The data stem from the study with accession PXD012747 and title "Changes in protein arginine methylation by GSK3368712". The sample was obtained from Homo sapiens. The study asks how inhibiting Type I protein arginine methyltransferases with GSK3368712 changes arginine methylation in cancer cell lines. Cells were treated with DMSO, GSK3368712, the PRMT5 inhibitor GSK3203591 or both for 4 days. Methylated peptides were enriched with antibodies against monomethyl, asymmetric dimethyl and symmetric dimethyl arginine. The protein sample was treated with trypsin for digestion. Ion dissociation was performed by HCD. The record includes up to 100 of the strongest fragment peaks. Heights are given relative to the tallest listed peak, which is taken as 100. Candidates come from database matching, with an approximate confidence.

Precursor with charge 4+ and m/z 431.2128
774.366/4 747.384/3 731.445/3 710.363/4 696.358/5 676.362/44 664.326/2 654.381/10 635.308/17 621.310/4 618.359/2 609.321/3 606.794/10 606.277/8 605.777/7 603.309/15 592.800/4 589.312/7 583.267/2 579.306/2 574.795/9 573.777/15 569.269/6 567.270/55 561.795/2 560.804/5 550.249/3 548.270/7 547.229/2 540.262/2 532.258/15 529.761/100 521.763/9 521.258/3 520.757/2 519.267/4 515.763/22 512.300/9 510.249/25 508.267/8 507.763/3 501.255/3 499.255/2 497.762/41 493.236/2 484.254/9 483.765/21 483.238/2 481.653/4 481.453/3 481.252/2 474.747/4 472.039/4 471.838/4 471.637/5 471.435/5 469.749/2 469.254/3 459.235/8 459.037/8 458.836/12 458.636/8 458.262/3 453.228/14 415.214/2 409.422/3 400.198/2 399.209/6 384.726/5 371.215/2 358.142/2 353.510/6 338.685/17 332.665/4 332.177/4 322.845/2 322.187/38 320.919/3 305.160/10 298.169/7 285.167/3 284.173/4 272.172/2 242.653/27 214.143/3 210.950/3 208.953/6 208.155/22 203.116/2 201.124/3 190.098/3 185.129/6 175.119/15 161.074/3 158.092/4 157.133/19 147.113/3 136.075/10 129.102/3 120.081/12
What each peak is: imm F at 120.08 | y1-NH3 at 158.09 | y1 at 175.12 | b3 at 285.17 | y2-NH3 at 305.16 | y2 at 322.19 | y6²⁺ at 332.67 | b11³⁺ at 353.51 | a5 at 371.22 | b5 at 399.21 | precursor-CH4SO⁴⁺ at 415.21 | y3 at 453.23 | y9²⁺ at 474.75 | b10²⁺ at 501.26 | y4 at 510.25 | b11-H2O²⁺ at 520.76 | b11-H2O²⁺ 13C at 521.26 | b11²⁺ at 529.76 | y10²⁺ at 532.26 | y5-NH3 at 550.25 | y5 at 567.27 | y11-CH4SO²⁺ at 573.78 | y11²⁺ at 605.78 | y11²⁺ 13C at 606.28 | b13²⁺ at 606.79 | b14²⁺ at 635.31 | y6 at 664.33 | b8-CH4SO at 710.36
Peptide matches:
1. GGR(+14.02)GGLM(+15.99)DR(+14.02)GGPGGMFR, 85%
Modified residues: methylation on R3, oxidation on M7 and methylation on R9; Molecular formula: C70H116N26O21S2; Precursor error: -1.7 ppm; Intensity explained: 43%; Backbone bonds with an ion: 12 of 16; Observed mass: 1720.822 Da; Order taken from the database: G1-R3, R9-G10